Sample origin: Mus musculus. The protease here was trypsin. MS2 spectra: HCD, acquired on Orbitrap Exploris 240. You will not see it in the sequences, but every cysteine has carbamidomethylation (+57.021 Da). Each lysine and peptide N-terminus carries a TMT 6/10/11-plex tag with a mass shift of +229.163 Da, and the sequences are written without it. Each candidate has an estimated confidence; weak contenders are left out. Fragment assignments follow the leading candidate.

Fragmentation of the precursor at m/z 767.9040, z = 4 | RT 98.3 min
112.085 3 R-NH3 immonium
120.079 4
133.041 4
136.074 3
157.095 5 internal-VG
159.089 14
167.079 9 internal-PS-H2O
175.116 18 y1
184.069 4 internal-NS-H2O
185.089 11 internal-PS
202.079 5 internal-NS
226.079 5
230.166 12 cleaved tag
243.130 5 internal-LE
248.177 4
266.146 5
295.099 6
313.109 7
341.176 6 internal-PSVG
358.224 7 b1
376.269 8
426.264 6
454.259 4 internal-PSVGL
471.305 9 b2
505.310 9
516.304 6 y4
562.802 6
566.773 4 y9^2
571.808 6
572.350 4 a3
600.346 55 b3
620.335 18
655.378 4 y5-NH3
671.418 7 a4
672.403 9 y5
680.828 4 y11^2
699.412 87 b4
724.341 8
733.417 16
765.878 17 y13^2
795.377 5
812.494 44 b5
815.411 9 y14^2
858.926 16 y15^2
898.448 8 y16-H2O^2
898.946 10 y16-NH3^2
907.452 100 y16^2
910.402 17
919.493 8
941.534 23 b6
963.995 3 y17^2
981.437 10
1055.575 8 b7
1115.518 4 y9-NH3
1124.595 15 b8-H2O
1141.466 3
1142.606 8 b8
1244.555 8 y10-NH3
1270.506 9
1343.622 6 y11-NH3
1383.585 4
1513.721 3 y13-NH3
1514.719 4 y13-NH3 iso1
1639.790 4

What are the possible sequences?
QLEVIENSIPSVGLVEESEDRLVER (0.99)
Likely co-fragmented peptide: MFSEADACELWIDEK/3 at m/z 768.03, with 376.269 -> y1; 505.310 -> y2; 620.335 -> y3; 724.341 -> b4; 733.417 -> y4; 795.377 -> b5; 910.402 -> b6; 919.493 -> y5; 981.437 -> b7; 1141.466 -> b8; 1270.506 -> b9; 1383.585 -> b10